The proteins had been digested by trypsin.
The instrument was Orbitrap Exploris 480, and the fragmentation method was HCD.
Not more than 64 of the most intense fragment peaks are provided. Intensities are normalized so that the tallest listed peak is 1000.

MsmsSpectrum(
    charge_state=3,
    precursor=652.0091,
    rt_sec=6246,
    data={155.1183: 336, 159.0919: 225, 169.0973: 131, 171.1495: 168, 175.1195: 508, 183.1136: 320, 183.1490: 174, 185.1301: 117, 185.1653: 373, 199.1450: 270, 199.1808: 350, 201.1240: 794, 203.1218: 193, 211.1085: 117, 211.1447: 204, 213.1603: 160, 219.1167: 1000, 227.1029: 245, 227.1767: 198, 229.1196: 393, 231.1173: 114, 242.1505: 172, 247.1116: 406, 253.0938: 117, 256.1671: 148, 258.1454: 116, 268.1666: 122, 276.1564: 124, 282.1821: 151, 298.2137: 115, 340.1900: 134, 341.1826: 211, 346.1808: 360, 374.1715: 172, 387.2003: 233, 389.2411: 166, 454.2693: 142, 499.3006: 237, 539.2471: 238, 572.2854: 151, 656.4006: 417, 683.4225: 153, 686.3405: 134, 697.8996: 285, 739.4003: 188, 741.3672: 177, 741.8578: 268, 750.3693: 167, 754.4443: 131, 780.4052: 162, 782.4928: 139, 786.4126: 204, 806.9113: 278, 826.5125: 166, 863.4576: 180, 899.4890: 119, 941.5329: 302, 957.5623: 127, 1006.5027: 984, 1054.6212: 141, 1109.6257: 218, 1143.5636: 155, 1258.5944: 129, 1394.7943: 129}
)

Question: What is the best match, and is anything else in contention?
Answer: EVILQLDHPEFFVPDR
Certainty: 99%

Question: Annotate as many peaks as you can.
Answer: 175.1195 is y1, 201.1240 is a2, 211.1085 is b2-H2O, 229.1196 is b2, 374.1715 is internal PEF, 387.2003 is y3, 572.2854 is y9++, 686.3405 is y11++, 741.3672 is y12-H2O++, 741.8578 is y12-NH3++, 750.3693 is y12++, 780.4052 is y6, 806.9113 is y13++, 863.4576 is y14++, 1006.5027 is y8, 1143.5636 is y9, 1258.5944 is y10
Probably mixed in: M[+15.9949]VVVLPDKIDGLPAVLEK, charge 3, m/z 651.38; its peaks: 247.1116 is b2, 276.1564 is y2, 346.1808 is b3, 389.2411 is y3, 656.4006 is y6, 941.5329 is y9, 1054.6212 is y10, 1394.7943 is y13